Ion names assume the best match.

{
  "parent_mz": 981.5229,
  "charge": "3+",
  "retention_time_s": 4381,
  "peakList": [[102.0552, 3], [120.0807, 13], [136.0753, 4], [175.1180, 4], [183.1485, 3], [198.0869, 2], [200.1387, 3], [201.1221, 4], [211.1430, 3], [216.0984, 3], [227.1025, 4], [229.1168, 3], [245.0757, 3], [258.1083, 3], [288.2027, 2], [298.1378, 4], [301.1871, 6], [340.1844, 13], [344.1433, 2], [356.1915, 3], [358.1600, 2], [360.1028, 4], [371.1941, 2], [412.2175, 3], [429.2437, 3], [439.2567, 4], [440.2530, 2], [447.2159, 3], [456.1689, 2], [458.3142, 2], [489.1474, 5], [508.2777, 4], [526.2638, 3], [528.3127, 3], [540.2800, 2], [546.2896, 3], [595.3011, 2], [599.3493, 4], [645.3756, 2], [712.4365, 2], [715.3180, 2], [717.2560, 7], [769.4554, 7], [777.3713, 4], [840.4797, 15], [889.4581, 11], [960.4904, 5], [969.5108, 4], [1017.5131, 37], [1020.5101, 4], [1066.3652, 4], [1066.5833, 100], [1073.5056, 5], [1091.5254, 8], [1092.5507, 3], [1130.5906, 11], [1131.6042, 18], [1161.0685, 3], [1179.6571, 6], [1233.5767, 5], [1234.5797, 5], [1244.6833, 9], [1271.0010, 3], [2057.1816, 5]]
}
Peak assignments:
301.19,y3
429.24,y4
528.31,y5
599.35,y6
712.44,y7
769.46,y8
840.48,y9
1066.58,y11
1179.66,y12
216.10,b3
1091.53,b12
412.22,y4-NH3
198.09,b3-H2O
526.26,b7-H2O
1073.51,b12-H2O
183.15,int. PL-CO
201.12,int. LS
211.14,int. PL
227.10,int. PE
229.12,int. EV
258.11,int. EAG
298.14,int. PEA
340.18,int. PLE
356.19,int. AVQG
371.19,int. EAGL
439.26,int. PLEV
102.06,imm. E
120.08,imm. F
136.08,imm. Y
Top hit: GSALSGASSPLYPLEVSFLPEAGLAVQGPK 0.90
Modified residues: none; Calculated mass: 2941.5437 Da; Precursor mass error: +1.1 ppm; Intensity explained: 56%; Cleavages seen: 11 of 29; Source protein: Nascent polypeptide-associated complex subunit alpha, muscle-specific form (Naca, P70670); Location: 710-739; Measured neutral mass: 2941.547 Da; Stretches of unproven order: G1-A3, L4-Y12, P13-F18, P20-E21, G28-K30

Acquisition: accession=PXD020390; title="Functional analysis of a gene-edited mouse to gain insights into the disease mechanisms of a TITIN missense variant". Biological source: Mus musculus. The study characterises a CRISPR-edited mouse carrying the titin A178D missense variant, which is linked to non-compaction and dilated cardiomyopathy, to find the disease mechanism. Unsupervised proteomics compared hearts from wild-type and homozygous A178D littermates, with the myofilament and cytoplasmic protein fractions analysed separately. Conditions of this sample: material: heart. Enzymatic digestion was performed using trypsin. The instrument in this experiment was Q Exactive.